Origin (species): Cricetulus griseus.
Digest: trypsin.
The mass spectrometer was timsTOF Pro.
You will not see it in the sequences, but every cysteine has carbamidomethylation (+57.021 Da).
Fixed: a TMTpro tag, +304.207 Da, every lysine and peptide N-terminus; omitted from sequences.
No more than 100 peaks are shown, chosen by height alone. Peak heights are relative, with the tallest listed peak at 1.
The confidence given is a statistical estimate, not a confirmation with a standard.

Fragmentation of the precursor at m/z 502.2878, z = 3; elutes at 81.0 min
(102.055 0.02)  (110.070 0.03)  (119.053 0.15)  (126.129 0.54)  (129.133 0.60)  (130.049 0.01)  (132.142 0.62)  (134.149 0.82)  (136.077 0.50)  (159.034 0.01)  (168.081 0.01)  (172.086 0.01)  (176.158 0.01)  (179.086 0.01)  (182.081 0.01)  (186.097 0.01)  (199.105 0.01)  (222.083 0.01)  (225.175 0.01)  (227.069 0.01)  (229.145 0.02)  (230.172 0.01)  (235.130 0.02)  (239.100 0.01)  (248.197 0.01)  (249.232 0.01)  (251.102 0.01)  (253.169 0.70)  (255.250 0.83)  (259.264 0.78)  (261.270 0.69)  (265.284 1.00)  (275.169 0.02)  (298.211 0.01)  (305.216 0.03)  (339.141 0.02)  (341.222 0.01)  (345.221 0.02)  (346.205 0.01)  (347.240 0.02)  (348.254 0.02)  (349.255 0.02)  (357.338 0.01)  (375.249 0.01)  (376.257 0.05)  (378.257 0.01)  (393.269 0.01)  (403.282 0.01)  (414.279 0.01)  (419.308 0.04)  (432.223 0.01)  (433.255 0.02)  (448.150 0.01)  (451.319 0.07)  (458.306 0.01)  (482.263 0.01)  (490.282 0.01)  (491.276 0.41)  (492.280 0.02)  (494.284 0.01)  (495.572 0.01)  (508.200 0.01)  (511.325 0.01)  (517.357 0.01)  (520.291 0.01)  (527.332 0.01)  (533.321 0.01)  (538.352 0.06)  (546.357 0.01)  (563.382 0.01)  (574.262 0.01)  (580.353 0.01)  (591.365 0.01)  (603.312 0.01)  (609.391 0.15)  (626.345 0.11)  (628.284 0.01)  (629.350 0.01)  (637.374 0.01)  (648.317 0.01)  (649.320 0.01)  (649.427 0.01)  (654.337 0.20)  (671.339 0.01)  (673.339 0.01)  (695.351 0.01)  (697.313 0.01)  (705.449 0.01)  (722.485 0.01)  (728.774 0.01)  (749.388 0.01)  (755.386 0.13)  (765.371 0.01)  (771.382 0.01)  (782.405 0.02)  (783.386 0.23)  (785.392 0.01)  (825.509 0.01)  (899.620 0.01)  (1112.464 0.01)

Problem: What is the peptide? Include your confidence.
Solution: ADYEIASK (confident, 99%)

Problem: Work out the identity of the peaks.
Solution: 102.055 (imm(E)), 126.129 (tag reporter), 129.133 (tag reporter), 132.142 (tag reporter), 134.149 (tag reporter), 136.077 (imm(Y)), 305.216 (tag ion), 348.254 (a1), 376.257 (b1), 451.319 (y1), 491.276 (b2), 492.280 (b2 M+1), 538.352 (y2), 609.391 (y3), 626.345 (a3), 654.337 (b3), 705.449 (y4-NH3), 722.485 (y4), 755.386 (a4), 765.371 (b4-H2O), 783.386 (b4)

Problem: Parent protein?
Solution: Luc7-like protein (LOC100767953, A0A9J7F416), residues 85 to 92; it is shared, with other genes numbering 3.

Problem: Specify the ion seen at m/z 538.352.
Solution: m/z 538.352 is assigned as y2, that is, the last 2 residues (SK), charge 1+.

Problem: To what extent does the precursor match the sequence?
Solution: Compared with the calculated m/z (502.2883), the error amounts to -1.0 ppm.

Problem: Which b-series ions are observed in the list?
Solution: b1, b2, b3 and b4.